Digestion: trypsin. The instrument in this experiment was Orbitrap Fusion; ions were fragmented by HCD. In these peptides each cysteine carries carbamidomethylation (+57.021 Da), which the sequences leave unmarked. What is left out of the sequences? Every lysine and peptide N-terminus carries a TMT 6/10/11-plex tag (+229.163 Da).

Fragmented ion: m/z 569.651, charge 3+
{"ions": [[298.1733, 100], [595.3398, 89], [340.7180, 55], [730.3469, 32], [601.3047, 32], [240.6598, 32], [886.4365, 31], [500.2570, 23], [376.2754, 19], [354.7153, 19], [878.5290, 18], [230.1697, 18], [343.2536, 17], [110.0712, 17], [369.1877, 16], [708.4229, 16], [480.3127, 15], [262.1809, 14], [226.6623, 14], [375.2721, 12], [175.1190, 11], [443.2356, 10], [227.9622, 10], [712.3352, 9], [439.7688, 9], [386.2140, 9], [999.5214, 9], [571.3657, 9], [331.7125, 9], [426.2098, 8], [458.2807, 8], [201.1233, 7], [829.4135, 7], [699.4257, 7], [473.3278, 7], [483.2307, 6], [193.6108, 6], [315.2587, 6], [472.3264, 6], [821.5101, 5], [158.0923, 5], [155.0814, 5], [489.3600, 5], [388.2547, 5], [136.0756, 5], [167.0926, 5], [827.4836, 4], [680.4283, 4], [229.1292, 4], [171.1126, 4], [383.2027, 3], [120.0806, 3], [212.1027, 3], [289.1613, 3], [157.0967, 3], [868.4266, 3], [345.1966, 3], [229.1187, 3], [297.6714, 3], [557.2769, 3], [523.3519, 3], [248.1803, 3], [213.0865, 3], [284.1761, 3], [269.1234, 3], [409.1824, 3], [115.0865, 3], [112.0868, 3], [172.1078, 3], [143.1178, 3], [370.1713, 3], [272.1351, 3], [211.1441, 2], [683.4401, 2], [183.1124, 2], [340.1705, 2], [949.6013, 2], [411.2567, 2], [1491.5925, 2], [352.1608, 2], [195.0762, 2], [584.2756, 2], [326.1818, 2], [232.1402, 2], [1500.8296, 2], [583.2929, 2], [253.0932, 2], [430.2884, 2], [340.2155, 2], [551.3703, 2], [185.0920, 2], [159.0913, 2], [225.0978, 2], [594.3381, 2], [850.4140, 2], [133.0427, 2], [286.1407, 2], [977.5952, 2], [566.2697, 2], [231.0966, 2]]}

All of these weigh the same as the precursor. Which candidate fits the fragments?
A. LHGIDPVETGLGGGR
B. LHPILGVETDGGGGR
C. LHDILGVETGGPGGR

C. b and y ions with a match: 6 for A, 6 for B and 24 for C.

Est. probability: 99%
Explained peaks: 110.0712 immonium H | 112.0868 immonium R-NH3 | 143.1178 int(LG-CO) | 155.0814 int(GP) | 157.0967 int(GV) | 158.0923 y1-NH3+ | 171.1126 int(LG) | 175.1190 y1+ | 193.6108 y4++ | 201.1233 int(DI-CO) | 212.1027 int(GGP) | 213.0865 int(ET-H2O) | 225.0978 int(HD-CO) | 229.1187 int(DI) | 230.1697 whole tag | 231.0966 int(ET) | 232.1402 y2+ | 240.6598 b2++ | 253.0932 int(HD) | 269.1234 int(GGPG) | 272.1351 y3-NH3+ | 286.1407 int(GVE) | 289.1613 y3+ | 298.1733 b3++ | 315.2587 a1+ | 343.2536 b1+ | 354.7153 b4++ | 369.1877 y4-NH3+ | 386.2140 y4+ | 411.2567 b5++ | 426.2098 y5-NH3+ | 439.7688 b6++ | 443.2356 y5+ | 480.3127 b2+ | 483.2307 y6-NH3+ | 500.2570 y6+ | 583.2929 y7-H2O+ | 584.2756 y7-NH3+ | 595.3398 b3+ | 601.3047 y7+ | 680.4283 a4+ | 708.4229 b4+ | 712.3352 y8-H2O+ | 730.3469 y8+ | 821.5101 b5+ | 829.4135 y9+ | 868.4266 y10-H2O+ | 878.5290 b6+ | 886.4365 y10+ | 949.6013 a7+ | 977.5952 b7+ | 999.5214 y11+